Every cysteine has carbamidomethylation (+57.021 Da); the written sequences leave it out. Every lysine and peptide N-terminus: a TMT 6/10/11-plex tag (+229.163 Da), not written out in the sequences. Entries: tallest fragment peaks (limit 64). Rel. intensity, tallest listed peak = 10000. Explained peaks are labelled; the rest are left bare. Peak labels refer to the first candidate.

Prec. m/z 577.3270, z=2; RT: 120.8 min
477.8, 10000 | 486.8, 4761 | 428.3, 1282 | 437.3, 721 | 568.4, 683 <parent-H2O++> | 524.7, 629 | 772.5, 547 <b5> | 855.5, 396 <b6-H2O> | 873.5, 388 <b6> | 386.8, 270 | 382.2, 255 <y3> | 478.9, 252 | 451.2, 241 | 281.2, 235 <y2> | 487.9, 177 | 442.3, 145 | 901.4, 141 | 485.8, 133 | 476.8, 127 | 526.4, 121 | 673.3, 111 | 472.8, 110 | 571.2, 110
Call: APQFVTVY
Certainty: 0.90
Calculated monoisotopic mass: 1152.6382 Da | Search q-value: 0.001 | Species: Paratrimastix pyriformis | Neutral mass: 1152.639 Da | Peptide ends: one end was not made by the enzyme | Residues the ladder does not order: A1-V5, V7-Y8

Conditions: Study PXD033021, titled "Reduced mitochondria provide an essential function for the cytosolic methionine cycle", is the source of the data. The sample derives from Paratrimastix pyriformis. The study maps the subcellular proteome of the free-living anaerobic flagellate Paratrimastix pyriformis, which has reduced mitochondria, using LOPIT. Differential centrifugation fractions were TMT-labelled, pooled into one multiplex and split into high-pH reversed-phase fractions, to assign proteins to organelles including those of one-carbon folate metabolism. The sample: material: cells; tmt channels: differential centrifugation subcellular fractions (LOPIT). Protein digestion was performed with trypsin. Acquisition details: instrument Orbitrap Fusion, fragmentation CID. MS2 resolution: low (0.5 m/z tolerance).